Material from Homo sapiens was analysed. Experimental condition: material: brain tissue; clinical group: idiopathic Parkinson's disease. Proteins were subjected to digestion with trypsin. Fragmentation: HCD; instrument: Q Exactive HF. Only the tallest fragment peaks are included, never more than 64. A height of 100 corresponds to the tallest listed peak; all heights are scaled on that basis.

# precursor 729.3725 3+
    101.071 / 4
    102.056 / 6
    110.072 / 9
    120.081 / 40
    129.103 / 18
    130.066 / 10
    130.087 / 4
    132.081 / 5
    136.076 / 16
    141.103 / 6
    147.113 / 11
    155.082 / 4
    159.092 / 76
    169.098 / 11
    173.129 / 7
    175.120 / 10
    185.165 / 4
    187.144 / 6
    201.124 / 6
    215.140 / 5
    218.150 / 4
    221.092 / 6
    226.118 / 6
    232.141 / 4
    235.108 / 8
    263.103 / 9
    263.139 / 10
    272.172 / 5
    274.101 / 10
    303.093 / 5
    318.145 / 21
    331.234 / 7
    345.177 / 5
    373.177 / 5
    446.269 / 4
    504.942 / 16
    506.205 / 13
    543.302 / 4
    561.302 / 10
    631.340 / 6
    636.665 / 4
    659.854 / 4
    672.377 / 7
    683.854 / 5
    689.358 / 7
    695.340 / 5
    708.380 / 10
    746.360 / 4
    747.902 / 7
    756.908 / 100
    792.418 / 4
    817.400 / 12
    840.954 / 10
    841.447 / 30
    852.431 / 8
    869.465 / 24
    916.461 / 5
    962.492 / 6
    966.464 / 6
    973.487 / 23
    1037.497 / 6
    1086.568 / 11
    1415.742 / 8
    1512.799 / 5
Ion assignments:
y1: 147.11
y2: 218.15
y3: 331.23
y8: 841.45
y12++: 659.85
y13: 1415.74
y13++: 708.38
y14: 1512.80
y14++: 756.91
y15++: 792.42
y16++: 840.95
y17++: 869.47
y18++: 962.49
b2: 263.10
b4: 506.21
y1-H2O: 129.10
y1-NH3: 130.09
y2-NH3: 201.12
y14-H2O++: 747.90
a2: 235.11
internal-PA-CO: 141.10
internal-GP: 155.08
internal-PA: 169.10
internal-GPA: 226.12
immonium F: 120.08
immonium W: 159.09
Candidates, best first:
1. FDWGPAPPTTFKPNSPDLAK (prob. 0.99)
PTMs: none; Molecular formula: C103H148N24O29; Calculated mass: 2185.0844 Da; Precursor error: +5.1 ppm; Bond coverage: 11 of 19; Protein: Protocadherin-9 (PCDH9, Q9HC56); Species: Homo sapiens; Order not fixed by the main ion series: F1-D2, T9-K12, P13-D17